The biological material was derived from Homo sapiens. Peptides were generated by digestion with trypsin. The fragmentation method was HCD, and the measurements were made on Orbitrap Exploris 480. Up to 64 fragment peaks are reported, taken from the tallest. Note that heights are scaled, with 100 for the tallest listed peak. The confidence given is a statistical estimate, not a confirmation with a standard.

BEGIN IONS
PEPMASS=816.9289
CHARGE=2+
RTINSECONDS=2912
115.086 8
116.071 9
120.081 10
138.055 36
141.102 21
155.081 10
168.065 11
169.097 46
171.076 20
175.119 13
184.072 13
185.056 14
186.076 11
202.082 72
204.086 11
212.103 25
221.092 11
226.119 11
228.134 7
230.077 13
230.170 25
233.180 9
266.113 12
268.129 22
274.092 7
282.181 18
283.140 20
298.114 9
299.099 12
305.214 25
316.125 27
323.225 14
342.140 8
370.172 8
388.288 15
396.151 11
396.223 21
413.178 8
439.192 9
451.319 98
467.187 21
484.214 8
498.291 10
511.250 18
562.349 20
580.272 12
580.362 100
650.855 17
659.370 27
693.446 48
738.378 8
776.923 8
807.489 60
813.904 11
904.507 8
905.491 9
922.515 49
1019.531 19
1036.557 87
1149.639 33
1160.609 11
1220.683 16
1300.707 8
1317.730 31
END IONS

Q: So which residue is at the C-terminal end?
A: That is lysine (K).

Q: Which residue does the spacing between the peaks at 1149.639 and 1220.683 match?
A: A gap of 71.044 fits alanine (A), residue mass 71.037.

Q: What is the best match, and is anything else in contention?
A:
1. NSNPALNDNLEK(tmtpro) (firm)

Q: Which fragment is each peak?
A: 451.319 is y1, 580.362 is y2, 693.446 is y3, 807.489 is y4, 922.515 is y5, 1036.557 is y6, 1149.639 is y7, 1220.683 is y8, 1317.730 is y9, 659.370 is y9++, 202.082 is b2, 316.125 is b3, 413.178 is b4, 484.214 is b5, 562.349 is y2-H2O, 904.507 is y5-H2O, 905.491 is y5-NH3, 1019.531 is y6-NH3, 1300.707 is y9-NH3, 650.855 is y9-NH3++, 184.072 is b2-H2O, 185.056 is b2-NH3, 298.114 is b3-H2O, 299.099 is b3-NH3, 396.151 is b4-NH3, 467.187 is b5-NH3, 580.272 is b6-NH3, 141.102 is internal-PA-CO, 169.097 is internal-PA, 212.103 is internal-NP, 228.134 is internal-LN, 230.077 is internal-ND, 282.181 is internal-PAL, 283.140 is internal-NPA, 370.172 is internal-SNPA, 396.223 is internal-NPAL, 511.250 is internal-PALND, 305.214 is cleaved tag

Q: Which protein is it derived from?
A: Chloride intracellular channel protein 1 (CLIC1, O00299), residues 120 to 131.

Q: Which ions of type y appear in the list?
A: y1, y2, y3, y4, y5, y6, y7, y8 and y9.